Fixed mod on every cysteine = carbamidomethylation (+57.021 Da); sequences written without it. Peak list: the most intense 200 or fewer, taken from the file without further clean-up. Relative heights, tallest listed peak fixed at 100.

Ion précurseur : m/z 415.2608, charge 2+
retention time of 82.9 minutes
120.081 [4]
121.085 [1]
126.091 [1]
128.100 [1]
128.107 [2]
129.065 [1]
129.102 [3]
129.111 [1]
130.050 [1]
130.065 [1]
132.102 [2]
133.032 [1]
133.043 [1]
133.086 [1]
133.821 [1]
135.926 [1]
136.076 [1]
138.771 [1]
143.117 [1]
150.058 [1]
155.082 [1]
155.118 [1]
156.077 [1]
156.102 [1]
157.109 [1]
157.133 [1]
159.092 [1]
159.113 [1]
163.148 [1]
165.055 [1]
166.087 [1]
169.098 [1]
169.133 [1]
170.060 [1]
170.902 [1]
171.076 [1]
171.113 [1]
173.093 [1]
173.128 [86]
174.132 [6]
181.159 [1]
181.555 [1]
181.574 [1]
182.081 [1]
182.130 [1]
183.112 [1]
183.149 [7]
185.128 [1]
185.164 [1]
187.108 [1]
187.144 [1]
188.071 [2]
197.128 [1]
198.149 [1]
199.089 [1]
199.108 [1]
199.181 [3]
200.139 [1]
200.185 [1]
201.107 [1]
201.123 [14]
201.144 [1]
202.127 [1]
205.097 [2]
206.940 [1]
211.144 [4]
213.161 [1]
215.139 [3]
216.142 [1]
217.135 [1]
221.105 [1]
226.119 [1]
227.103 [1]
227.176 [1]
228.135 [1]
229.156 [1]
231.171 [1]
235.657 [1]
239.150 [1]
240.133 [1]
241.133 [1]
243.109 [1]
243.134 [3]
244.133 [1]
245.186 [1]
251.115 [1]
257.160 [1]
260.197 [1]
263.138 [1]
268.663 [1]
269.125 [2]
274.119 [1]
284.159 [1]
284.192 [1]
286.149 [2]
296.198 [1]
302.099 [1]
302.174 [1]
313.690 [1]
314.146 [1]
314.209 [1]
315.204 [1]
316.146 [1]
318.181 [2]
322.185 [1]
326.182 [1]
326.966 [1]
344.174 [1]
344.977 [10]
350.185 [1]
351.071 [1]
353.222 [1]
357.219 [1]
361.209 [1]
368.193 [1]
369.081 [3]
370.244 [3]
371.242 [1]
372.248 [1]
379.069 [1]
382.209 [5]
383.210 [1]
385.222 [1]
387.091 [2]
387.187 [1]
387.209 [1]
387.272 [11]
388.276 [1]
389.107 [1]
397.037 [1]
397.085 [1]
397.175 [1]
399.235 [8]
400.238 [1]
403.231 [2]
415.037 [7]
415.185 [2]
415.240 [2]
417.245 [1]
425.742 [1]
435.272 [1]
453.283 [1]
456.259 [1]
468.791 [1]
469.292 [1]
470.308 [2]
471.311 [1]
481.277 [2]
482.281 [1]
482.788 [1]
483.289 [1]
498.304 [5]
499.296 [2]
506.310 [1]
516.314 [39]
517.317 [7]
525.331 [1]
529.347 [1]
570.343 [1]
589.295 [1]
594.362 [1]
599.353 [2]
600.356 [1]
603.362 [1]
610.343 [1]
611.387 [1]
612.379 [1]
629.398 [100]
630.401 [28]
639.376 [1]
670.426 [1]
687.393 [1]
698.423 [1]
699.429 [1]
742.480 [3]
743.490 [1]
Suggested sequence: SLLERVL - 0.99
Modified residues: none
Chemical formula: C37H68N10O11
Residues the ladder does not order: none
Interpreted peaks:
132.102 y1
173.128 a2
174.132 a2 isotope
183.112 b2-H2O
199.181 int(LL-CO)
200.185 int(LL-CO) isotope
201.123 b2
202.127 b2 isotope
213.161 y2-H2O
215.139 int(LE-CO)
216.142 int(LE-CO) isotope
227.176 int(LL)
231.171 y2
243.134 int(LE)
286.149 int(ER)
296.198 b3-H2O
314.209 b3
315.204 y5 2+
370.244 y3-NH3
385.222 int(ERV)
387.272 y3
388.276 y3 isotope
399.235 int(LER)
400.238 int(LER) isotope
498.304 y4-H2O
516.314 y4
517.317 y4 isotope
599.353 b5
600.356 b5 isotope
611.387 y5-H2O
629.398 y5
630.401 y5 isotope
670.426 a6
698.423 b6
699.429 b6 isotope
742.480 y6

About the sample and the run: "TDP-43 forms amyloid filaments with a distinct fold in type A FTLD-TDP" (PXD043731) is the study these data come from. The sample was sourced from Homo sapiens. The proteins underwent chymotrypsin digestion. Run on Orbitrap Eclipse, fragmented with HCD.